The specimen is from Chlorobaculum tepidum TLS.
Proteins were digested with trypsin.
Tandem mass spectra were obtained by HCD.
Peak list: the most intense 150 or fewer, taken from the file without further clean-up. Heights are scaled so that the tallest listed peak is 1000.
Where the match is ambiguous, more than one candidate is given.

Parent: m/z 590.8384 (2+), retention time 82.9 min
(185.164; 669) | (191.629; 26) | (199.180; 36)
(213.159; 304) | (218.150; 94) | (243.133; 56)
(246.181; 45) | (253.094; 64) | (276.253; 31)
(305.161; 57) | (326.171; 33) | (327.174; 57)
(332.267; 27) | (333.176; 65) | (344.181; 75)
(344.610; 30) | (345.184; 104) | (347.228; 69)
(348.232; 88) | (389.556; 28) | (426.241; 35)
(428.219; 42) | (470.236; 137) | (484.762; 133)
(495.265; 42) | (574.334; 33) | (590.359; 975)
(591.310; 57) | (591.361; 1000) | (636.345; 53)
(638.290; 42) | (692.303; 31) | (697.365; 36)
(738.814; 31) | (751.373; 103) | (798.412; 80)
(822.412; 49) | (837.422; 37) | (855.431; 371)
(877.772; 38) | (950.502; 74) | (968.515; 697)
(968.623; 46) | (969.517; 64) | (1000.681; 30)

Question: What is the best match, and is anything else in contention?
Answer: VILGTNLHDAK, probability 0.99

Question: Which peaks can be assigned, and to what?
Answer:
m/z 185.164: a2
m/z 213.159: b2
m/z 218.150: y2
m/z 253.094: internal HD
m/z 333.176: y3
m/z 428.219: y8^2+
m/z 470.236: y4
m/z 484.762: y9^2+
m/z 697.365: y6
m/z 798.412: y7
m/z 837.422: y8-H2O
m/z 855.431: y8
m/z 950.502: y9-H2O
m/z 968.515: y9
m/z 969.517: y9 13C

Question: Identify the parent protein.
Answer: Molybdenum-pterin-binding protein (CT1765, Q8KBM1), residues 64 to 74.

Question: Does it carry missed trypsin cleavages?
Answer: No missed cleavages.

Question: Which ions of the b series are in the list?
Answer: b2.

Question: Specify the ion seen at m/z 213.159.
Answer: The ion b2 accounts for m/z 213.159: the first 2 residues (VI), charge 1+.